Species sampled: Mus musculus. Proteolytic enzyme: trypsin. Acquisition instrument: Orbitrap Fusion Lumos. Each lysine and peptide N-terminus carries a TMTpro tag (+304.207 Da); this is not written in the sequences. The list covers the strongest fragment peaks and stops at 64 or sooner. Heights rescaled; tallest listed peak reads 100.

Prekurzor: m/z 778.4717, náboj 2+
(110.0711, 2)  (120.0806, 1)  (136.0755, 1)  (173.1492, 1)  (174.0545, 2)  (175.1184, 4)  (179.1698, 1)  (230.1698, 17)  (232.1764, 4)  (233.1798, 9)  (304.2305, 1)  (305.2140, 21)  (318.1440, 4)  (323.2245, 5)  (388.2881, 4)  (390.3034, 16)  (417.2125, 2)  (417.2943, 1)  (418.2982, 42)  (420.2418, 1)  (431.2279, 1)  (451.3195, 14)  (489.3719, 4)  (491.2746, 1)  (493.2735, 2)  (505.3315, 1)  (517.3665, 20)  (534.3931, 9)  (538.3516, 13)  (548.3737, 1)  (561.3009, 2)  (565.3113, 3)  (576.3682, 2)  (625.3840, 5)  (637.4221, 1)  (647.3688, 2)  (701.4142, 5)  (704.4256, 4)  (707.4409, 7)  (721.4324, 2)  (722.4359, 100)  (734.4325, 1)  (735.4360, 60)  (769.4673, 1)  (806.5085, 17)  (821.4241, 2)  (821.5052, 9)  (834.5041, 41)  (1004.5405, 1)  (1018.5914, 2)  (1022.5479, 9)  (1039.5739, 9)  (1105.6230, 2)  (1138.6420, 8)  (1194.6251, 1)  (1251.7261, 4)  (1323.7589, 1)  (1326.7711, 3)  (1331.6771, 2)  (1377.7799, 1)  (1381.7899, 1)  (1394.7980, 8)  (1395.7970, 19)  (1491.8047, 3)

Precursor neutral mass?
1554.929 Da; that is (m/z − 1.00728) times 2.

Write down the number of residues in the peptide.
It contains 8 residues.

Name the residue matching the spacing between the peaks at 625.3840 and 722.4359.
The observed gap, 97.0519, agrees with the residue mass of proline (P), 97.0528.

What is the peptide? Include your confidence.
LVW[Dioxidation]VPSSK
Reliability: 90%
Lower-ranked matches: n/a

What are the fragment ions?
722.4359 -> y4+, 735.4360 -> b3+, 418.2982 -> b1+, 834.5041 -> b4+, 305.2140 -> intact tag, 517.3665 -> b2+, 806.5085 -> a4+, 390.3034 -> a1+, 451.3195 -> y1+, 538.3516 -> y2+, 821.5052 -> y5+, 1022.5479 -> y6-NH3+, 1039.5739 -> y6+, 1138.6420 -> y7+, 707.4409 -> a3+, 625.3840 -> y3+, 704.4256 -> y4-H2O+, 489.3719 -> a2+, 318.1440 -> int VW[Dioxidation], 1018.5914 -> b6+, 1105.6230 -> b7+, 417.2125 -> int VW[Dioxidation]V, 769.4673 -> p-H2O++